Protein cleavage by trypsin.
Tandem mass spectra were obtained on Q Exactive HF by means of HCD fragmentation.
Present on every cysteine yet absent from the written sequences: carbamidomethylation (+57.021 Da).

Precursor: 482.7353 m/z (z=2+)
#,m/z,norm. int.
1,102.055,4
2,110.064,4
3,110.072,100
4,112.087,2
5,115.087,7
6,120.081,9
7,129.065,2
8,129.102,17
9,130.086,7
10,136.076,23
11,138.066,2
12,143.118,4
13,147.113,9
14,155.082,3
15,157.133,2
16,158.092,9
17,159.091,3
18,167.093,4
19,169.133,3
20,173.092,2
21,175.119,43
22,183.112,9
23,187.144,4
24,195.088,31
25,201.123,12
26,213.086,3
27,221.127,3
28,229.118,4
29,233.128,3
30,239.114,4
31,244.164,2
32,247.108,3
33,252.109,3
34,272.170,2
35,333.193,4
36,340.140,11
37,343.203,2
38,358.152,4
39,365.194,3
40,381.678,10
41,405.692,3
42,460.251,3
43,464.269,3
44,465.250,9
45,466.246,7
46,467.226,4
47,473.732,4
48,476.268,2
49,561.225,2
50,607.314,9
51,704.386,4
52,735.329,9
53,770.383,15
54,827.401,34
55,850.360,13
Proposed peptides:
1. HGYFVADR, probability 99%
Chemical formula: C44H61N13O12
Theoretical neutral mass: 963.4563 Da
Error: -0.2 ppm
Matched intensity: 62%
Precursor neutral mass: 963.456 Da
Residues the ladder does not order: V5-D7
What each peak is: 175.119 is y1 +R; 460.251 is y4 +VAD; 607.314 is y5 +F; 770.383 is y6 +Y; 827.401 is y7 +G; 195.088 is b2 +HG; 358.152 is b3 +Y; 158.092 is y1-NH3; 405.692 is y7-NH3²⁺; 340.140 is b3-H2O; 167.093 is a2; 473.732 is p-H2O²⁺; 467.226 is internal GYFV; 110.072 is imm(H); 112.087 is imm(R-NH3); 120.081 is imm(F); 136.076 is imm(Y)